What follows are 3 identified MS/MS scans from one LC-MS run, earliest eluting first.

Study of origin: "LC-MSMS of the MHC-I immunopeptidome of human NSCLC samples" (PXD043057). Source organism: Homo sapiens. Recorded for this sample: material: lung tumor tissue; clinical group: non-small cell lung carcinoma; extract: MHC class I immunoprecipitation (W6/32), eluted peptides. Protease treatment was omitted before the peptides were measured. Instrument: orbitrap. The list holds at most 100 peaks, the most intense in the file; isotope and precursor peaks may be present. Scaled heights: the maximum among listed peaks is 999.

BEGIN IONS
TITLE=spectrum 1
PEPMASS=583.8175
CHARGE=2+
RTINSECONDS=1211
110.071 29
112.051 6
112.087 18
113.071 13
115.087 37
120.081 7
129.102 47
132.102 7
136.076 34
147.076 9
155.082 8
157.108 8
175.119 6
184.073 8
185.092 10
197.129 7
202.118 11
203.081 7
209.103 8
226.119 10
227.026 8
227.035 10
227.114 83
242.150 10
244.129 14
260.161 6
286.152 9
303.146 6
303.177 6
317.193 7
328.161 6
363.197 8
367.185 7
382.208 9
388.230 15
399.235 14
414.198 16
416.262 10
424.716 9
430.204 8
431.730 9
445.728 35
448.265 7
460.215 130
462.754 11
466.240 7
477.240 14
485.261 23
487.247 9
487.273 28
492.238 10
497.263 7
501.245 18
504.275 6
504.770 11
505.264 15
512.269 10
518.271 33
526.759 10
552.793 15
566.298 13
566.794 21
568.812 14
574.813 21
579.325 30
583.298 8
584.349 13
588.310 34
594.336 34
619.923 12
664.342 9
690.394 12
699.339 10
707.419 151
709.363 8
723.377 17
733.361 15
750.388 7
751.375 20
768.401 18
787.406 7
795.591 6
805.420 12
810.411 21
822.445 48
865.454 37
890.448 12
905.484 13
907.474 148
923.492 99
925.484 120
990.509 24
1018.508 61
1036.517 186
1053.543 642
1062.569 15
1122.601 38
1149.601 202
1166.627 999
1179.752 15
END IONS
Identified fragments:
y1 +L 132.102
y2 +Q 260.161
y3 +R 416.262
y4 +Y 579.325
y5 +K 707.419
y6 +D 822.445
y7 +T 923.492
b4 460.215
b5 +K 588.310
b6 +Y 751.375
b7 +R 907.474
b8^2+ +Q 518.271
y2-H2O 242.150
y3-NH3 399.235
y5-NH3 690.394
y6-NH3 805.420
y7-H2O 905.484
y8-NH3 1062.569
b2-NH3 227.114
b3-NH3 328.161
b6-H2O 733.361
b6-H2O^2+ 367.185
b7-NH3 890.448
b7-NH3^2+ 445.728
b8-NH3 1018.508
a3 317.193
a6 723.377
precursor-H2O^2+ 574.813
precursor 1166.627
internal KYR 448.265
R-NH3 immonium 112.087
Y immonium 136.076
Peptide matches: {"SRTDKYRQL": 0.99}
PTMs: none | Protein's organism: Homo sapiens

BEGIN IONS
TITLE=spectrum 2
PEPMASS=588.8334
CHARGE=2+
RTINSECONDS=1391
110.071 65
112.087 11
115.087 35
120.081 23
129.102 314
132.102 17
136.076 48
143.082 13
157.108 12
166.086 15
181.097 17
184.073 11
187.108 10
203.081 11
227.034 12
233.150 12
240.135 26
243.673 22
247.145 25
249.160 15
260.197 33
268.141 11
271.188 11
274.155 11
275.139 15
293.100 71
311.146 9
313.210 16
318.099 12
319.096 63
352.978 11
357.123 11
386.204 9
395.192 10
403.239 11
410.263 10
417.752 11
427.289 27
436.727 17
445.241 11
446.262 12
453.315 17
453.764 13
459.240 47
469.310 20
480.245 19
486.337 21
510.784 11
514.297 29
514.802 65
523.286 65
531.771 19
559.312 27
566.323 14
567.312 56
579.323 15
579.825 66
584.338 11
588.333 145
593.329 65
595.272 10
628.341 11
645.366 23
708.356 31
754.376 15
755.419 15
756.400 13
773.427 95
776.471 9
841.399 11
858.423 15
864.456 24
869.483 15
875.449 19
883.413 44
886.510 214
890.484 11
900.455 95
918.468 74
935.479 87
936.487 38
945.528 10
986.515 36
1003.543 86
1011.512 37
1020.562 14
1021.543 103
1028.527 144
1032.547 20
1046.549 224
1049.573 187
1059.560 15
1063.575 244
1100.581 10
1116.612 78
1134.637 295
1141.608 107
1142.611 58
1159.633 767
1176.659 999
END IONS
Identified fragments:
y1 +L 132.102
y2 +K 260.197
y4 +GE 446.262
y5 +F 593.329
y6 +D 708.356
y7 +R 864.456
y8 +R 1020.562
y8^2+ 510.784
b2 +RR 313.210
b3 +R 469.310
b4 +D 584.338
b7^2+ +FGE 459.240
b8^2+ +K 523.286
b4-H2O 566.323
b4-NH3 567.312
b6-NH3^2+ 386.204
precursor-H2O^2+ 579.825
precursor 1176.659
R-NH3 immonium 112.087
F immonium 120.081
Peptide matches: {"RRRDFGEKL": 0.90}
PTMs: none | Protein's organism: Homo sapiens
Looks chimeric with: KYIQRQQTI, charge 2, m/z 589.34; its peaks: y2 233.150, y5 645.366, y6 773.427, y7 886.510, b7 945.528, y8 1049.573

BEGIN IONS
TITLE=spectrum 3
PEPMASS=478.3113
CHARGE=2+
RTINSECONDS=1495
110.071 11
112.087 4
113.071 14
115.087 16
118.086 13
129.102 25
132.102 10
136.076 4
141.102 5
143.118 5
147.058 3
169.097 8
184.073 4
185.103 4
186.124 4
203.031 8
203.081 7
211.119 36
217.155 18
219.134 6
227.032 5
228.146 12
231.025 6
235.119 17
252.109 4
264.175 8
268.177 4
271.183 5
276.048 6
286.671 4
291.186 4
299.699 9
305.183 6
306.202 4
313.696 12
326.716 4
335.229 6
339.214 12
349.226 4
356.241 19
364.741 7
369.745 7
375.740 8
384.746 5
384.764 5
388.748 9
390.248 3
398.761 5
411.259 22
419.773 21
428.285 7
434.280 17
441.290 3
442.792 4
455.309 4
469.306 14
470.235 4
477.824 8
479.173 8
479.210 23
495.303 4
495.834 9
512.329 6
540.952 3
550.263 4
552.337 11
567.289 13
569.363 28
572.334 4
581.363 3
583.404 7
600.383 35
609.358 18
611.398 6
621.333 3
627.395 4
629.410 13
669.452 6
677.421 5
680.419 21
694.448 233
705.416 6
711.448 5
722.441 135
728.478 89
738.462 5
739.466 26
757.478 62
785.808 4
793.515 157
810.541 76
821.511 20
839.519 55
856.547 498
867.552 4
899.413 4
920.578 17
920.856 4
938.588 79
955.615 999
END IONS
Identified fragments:
y1 +V 118.086
y2 +V 217.155
y6 600.383
y7 +K 728.478
y7^2+ 364.741
y8^2+ +R 442.792
b2 +AR 228.146
b3 +K 356.241
b5 +GR 569.363
b6^2+ +G 313.696
b7 +L 739.466
b8^2+ +V 419.773
y7-NH3 711.448
y8-NH3 867.552
y8-NH3^2+ 434.280
b2-NH3 211.119
b3-NH3 339.214
b5-NH3 552.337
b6-NH3 609.358
b6-NH3^2+ 305.183
b7-NH3 722.441
b8-NH3 821.511
b8-NH3^2+ 411.259
precursor-H2O^2+ 469.306
precursor 955.615
R-NH3 immonium 112.087
Peptide matches: {"ARKGRGLVV": 0.99}
PTMs: none | Protein's organism: Homo sapiens